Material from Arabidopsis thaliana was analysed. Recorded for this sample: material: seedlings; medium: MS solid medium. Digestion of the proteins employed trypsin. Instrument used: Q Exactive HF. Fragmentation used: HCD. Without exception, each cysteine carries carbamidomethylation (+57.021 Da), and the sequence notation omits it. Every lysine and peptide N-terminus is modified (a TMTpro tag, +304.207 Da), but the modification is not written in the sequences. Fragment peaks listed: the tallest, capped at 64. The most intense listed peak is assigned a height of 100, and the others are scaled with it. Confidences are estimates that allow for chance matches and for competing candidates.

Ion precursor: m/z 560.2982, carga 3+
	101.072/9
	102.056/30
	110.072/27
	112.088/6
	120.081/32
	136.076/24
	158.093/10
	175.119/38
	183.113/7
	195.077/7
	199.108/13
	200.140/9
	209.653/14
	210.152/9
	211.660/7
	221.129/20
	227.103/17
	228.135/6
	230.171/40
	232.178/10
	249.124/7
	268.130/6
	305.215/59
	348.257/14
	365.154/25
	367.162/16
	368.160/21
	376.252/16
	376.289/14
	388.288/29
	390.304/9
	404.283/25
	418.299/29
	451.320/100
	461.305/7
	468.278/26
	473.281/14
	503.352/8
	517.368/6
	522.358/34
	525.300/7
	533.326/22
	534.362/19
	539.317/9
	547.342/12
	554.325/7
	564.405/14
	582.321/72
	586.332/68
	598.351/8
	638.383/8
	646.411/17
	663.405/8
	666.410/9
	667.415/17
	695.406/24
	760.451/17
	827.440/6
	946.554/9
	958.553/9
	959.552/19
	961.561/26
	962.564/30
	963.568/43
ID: YNLCPEM[+15.9949]K [0.98]
Modifications: oxidation on M7
Calculated monoisotopic mass: 1677.8715 Da
Error: +0.7 ppm
Share of listed intensity explained: 32%
Cleavages seen: 5 of 7
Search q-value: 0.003
Protein's organism: Arabidopsis thaliana
Order not fixed by the main ion series: C4-E6
Matched peaks: 102.056 [immonium E] | 136.076 [immonium Y] | 305.215 [whole tag] | 451.320 [y1] | 468.278 [b1] | 534.362 [y2-CH4SO] | 554.325 [a2] | 582.321 [b2] | 598.351 [y2] | 663.405 [y3-CH4SO] | 667.415 [a3] | 695.406 [b3] | 760.451 [y4-CH4SO]